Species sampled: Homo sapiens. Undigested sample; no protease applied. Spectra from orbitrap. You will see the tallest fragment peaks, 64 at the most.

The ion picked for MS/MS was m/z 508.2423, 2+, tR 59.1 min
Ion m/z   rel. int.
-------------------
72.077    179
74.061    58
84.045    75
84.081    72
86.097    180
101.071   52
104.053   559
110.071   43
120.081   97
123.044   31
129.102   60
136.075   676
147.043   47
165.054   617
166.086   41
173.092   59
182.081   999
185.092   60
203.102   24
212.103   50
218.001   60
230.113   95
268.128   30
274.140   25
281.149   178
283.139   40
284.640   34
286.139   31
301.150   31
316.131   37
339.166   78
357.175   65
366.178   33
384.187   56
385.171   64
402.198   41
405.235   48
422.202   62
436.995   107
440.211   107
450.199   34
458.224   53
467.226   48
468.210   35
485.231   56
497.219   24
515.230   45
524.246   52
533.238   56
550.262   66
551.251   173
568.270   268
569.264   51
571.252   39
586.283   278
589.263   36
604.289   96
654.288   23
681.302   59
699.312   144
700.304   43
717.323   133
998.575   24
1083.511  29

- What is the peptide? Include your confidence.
  QTATTTMVY
Assignment confidence: 99%

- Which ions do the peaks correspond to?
  182.081 = y1 +Y | 281.149 = y2 +V | 230.113 = b2 +QT | 301.150 = b3 +A | 402.198 = b4 +T | 604.289 = b6 +TT | 212.103 = b2-H2O | 283.139 = b3-H2O | 384.187 = b4-H2O | 385.171 = b4-NH3 | 485.231 = b5-H2O | 586.283 = b6-H2O | 717.323 = b7-H2O | 101.071 = a1 | 173.092 = internal-TA | 185.092 = internal-TT-H2O | 203.102 = internal-TT | 274.140 = internal-TAT | 74.061 = immonium T | 84.045 = immonium Q-NH3 | 104.053 = immonium M | 136.075 = immonium Y

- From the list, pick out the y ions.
  y1 and y2.

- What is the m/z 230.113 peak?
  The m/z 230.113 peak is b2, meaning the first 2 residues (QT), charge 1+.

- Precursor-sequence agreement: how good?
  Referenced to the computed m/z of 508.2419, the error is +0.8 ppm.

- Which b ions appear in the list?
  b2, b3, b4 and b6.